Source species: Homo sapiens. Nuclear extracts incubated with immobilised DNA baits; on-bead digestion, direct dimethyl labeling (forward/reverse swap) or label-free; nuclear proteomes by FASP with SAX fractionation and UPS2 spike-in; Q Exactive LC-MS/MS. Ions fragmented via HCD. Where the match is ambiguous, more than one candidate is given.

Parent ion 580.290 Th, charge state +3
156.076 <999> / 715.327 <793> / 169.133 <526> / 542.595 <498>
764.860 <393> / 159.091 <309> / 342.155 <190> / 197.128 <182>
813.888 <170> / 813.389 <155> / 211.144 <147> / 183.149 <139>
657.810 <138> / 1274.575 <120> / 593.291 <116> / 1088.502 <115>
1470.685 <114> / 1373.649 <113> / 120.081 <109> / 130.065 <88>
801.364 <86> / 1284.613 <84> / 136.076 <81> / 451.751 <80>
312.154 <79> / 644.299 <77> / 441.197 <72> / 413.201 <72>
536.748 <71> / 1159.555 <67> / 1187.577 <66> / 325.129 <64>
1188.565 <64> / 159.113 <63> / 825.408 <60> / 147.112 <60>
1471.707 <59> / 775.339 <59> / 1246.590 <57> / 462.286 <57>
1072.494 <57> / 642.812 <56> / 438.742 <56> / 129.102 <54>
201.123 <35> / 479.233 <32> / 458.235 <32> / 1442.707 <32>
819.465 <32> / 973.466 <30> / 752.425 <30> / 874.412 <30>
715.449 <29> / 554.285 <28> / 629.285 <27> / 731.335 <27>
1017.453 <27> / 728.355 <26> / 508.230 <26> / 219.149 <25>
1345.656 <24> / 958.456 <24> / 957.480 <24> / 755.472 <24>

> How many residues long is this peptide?
15 residues in total.

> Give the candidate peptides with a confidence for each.
IPVDEIDRPGSFAWH (99%)

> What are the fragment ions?
156.076: y1, 342.155: y2, 801.364: y7, 957.480: y8, 479.233: y8^2, 1072.494: y9, 536.748: y9^2, 593.291: y10^2, 657.810: y11^2, 715.327: y12^2, 764.860: y13^2, 813.389: y14^2, 542.595: y14^3, 211.144: b2, 554.285: b5, 629.285: y5-H2O, 183.149: a2, 169.133: internal PV-CO, 197.128: internal PV, 312.154: internal PVD, 441.197: internal PVDE, 120.081: immonium F, 159.091: immonium W, 813.888: y14^2+i